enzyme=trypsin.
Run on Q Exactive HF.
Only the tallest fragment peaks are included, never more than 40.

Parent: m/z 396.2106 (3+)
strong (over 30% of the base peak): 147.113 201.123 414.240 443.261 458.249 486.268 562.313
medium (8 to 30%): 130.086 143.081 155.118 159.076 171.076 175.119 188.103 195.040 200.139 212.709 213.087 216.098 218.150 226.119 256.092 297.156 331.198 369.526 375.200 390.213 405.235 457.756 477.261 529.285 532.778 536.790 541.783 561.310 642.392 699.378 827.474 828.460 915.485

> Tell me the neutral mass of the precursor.
By the relation M = (m/z − 1.00728) × 3, M is 1185.610 Da.

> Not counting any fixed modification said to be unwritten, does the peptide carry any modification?
No, none to report.

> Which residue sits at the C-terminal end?
It is lysine (K).

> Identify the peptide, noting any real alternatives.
{"NTGSPDRKPSK": 0.99}

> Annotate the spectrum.
130.086: y1-NH3; 147.113: y1; 159.076: int(TG); 188.103: a2; 213.087: int(PD); 216.098: b2; 256.092: b3-NH3; 331.198: y3; 405.235: y7-H2O²⁺; 414.240: y7²⁺; 457.756: y8²⁺; 477.261: y9-H2O²⁺; 486.268: y9²⁺; 536.790: y10²⁺; 827.474: y7
Probable second peptide in the scan: KAASGEAKPQAK (3+), giving 200.139: b2; 218.150: y2; 443.261: y4; 642.392: y6; 828.460: y8; 915.485: y9